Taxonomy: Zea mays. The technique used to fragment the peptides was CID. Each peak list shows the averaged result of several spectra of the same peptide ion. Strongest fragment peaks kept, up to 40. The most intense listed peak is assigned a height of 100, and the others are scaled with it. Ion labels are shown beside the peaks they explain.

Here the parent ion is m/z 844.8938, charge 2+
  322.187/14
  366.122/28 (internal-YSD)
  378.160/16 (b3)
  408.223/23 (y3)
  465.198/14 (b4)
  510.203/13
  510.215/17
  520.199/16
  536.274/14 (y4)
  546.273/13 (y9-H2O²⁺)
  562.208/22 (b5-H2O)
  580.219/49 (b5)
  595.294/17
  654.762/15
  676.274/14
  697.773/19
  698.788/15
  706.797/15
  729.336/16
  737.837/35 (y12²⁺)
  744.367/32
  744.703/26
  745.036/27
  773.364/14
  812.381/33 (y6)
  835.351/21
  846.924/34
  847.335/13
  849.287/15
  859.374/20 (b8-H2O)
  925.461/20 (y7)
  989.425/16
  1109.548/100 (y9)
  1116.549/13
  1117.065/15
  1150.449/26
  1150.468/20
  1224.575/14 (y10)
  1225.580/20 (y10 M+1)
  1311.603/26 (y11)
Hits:
- DVYSDPSIEFQFNK (99%)
Molecular formula: C77H109N17O26
Calculated mass: 1687.7730 Da